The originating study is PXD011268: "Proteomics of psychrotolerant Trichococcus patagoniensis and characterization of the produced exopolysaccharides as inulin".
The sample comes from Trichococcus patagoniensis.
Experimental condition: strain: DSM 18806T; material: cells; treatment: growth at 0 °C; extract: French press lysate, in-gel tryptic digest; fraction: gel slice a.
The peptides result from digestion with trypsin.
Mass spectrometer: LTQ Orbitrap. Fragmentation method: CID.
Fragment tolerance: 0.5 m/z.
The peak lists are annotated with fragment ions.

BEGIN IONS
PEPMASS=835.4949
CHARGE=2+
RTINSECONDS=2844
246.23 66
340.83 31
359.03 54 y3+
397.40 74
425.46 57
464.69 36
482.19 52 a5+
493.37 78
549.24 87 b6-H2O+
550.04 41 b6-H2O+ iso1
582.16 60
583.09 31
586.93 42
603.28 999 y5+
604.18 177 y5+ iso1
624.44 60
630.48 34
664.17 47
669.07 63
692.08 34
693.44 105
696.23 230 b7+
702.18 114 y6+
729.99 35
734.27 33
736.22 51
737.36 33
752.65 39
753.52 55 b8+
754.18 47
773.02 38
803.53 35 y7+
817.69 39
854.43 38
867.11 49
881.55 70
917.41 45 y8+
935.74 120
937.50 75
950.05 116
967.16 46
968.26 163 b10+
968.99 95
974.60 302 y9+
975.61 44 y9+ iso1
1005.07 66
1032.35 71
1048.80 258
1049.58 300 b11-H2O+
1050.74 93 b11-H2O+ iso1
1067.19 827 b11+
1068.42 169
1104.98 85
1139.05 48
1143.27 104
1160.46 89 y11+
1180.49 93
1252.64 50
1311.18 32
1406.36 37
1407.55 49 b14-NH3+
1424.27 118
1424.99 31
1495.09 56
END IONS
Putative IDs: {"VLALLGEGNTVPFIAR": "99%"}
Theoretical neutral mass: 1668.9563 Da
Intensity explained: 56%
Species: Trichococcus patagoniensis